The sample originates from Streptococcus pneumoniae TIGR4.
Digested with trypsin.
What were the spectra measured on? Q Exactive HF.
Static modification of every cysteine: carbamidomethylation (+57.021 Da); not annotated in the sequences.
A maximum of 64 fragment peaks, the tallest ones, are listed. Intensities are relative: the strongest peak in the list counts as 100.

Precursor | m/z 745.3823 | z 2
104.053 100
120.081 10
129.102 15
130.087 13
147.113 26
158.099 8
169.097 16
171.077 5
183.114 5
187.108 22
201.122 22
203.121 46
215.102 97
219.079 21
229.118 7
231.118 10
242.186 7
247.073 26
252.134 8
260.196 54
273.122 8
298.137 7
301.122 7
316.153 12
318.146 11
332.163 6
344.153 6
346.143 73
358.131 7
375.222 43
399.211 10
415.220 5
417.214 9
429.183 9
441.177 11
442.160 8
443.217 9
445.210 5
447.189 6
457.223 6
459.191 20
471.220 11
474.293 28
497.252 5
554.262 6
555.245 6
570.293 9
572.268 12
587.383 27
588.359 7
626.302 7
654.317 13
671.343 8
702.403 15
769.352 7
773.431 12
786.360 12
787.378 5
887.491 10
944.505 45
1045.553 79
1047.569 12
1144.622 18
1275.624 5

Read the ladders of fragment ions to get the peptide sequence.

Converting the precursor at m/z 745.3823 (2+) to neutral mass gives 1488.750 Da.

Here is the y series, read from the C-terminus and starting from water plus a proton (19.018):
y1 147.113: +128.095 = K
y2 260.196: +113.083 = L/I
y3 375.222: +115.026 = D
y4 474.293: +99.071 = V
y5 587.383: +113.090 = L/I
y6 702.403: +115.020 = D
y8 887.491: +185.088 = a gap that may be A + N, or G + Q (this step gives no order)
y9 944.505: +57.014 = G
y10 1045.553: +101.048 = T
y11 1144.622: +99.069 = V
Beyond the last y ion, up to the whole peptide (MH+): 345.14 = residues not identified by this step

With a proton (1.007) as the starting point, the b ladder from the N-terminus reads:
b2 215.102: +214.095 = a gap that may be D + V (this step gives no order)
b3 346.143: +131.041 = M
b4 445.210: +99.067 = V

Result: <214.095>MVTG<185.088>DLVDLK, incomplete where a mass is shown. L stands for leucine or isoleucine, which have the same mass.

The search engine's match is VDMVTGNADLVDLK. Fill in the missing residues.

Gap 214.095 -> VD (214.095)
Gap 185.088 -> NA (185.080)
Its calculated mass is 1488.749 Da, and the precursor gives 1488.750.

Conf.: 99%
Marked peaks:
ion	m/z
immonium M	104.053
y1-H2O	129.102
y1-NH3	130.087
y1	147.113
internal-VT-H2O	183.114
a2	187.108
internal-VT	201.122
internal-MV-CO	203.121
b2	215.102
internal-DM-CO	219.079
internal-DL	229.118
internal-MV	231.118
y2-H2O	242.186
internal-DM	247.073
y2	260.196
internal-TGN	273.122
a3	318.146
internal-MVT	332.163
b3	346.143
y3	375.222
a4	417.214
internal-DLVD	443.217
b4	445.210
internal-DMVT	447.189
y4	474.293
y5	587.383
y6	702.403
y8	887.491
y9	944.505
y10	1045.553
y11	1144.622